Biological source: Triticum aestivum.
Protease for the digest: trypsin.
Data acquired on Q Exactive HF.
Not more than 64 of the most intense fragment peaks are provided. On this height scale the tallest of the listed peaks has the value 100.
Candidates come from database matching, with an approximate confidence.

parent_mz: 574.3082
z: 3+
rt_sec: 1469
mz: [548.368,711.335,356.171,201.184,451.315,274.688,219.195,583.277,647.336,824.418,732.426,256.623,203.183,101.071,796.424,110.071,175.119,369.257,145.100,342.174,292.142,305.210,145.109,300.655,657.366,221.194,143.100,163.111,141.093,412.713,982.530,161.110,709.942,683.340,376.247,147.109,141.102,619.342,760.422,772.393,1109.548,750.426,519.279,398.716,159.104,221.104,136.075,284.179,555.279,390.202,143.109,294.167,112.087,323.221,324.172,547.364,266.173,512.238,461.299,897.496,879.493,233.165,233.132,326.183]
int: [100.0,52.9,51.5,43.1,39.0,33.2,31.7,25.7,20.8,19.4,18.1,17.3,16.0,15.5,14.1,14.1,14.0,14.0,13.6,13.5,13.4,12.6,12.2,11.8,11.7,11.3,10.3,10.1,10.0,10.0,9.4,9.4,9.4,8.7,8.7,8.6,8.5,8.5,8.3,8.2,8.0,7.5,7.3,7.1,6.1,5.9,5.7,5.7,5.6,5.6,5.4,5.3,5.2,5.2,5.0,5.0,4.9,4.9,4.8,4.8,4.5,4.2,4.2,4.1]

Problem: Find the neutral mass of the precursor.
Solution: Applying (m/z − 1.00728) × 3 yields 1719.903 Da.

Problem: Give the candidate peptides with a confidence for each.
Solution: RHM[Oxidation]AAQIFSDPK[iTRAQ8plex]
How sure: 0.99
Competing matches: n/a

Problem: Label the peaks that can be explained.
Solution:
y_2: 548.368
b_6: 711.335
b_6++: 356.171
y_1: 451.315
y_2++: 274.688
b_5: 583.277
b_6-CH4SO: 647.336
b_7: 824.418
b_4++: 256.623
imm. Q: 101.071
a_7: 796.424
imm. H: 110.071
b_5++: 292.142
cleaved tag: 305.210
b_7++: 412.713
a_6: 683.340
b_7-CH4SO: 760.422
b_10-CH4SO: 1109.548
y_4: 750.426
b_5-CH4SO: 519.279
b_3++: 221.104
a_5: 555.279
b_2: 294.167
imm. R-NH3: 112.087
a_2: 266.173
b_4: 512.238
y_5: 897.496
y_5-H2O: 879.493

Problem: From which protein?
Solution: Glutamine synthetase (CFC21_019454, A0A9R1E6Q3), residues 162 to 173 (shared; other genes: 5).

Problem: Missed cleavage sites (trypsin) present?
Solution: The number of missed sites is 1: after R1.

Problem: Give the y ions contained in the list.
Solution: y1, y2, y4 and y5.

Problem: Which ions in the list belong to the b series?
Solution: b2, b3, b4, b5, b6 and b7.